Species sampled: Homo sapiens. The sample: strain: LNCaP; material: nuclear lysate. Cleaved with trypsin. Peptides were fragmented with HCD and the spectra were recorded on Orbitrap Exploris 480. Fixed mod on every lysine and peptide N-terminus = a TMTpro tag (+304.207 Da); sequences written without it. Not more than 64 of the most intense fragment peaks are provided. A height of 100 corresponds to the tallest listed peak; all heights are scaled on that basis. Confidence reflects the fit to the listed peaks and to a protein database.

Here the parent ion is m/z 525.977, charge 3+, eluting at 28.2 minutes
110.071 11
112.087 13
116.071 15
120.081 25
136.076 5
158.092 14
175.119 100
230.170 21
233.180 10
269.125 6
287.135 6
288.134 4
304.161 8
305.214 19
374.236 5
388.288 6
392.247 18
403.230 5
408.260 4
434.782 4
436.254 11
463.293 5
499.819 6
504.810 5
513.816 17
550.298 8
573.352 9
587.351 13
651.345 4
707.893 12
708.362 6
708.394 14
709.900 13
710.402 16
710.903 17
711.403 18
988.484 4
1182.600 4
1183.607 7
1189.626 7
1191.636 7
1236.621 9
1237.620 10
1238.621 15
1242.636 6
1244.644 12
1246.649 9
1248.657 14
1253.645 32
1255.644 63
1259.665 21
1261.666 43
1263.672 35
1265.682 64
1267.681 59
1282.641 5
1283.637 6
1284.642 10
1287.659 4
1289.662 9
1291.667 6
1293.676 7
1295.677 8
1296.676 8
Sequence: MKGTFVER
Confidence: near certain, 99%
Also possible: none found
Mods: only the fixed ones
Matched intensity: 28%
Bonds covered: 7 of 7
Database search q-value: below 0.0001
Source protein: U1 small nuclear ribonucleoprotein A (SNRPA, P09012)
Residues: 97-104
Organism: Homo sapiens
Observed mass: 1574.909 Da
Peak labels: 112.087: Imm-R-NH3, 120.081: Imm-F, 158.092: y1-NH3, 175.119: y1, 287.135: y2-NH3, 304.161: y2, 305.214: intact tag, 403.230: y3, 408.260: a1, 434.782: b2 2+, 436.254: b1, 463.293: b3 2+, 504.810: b4-H2O 2+, 513.816: b4 2+, 550.298: y4, 587.351: b5 2+, 651.345: y5, 708.362: y6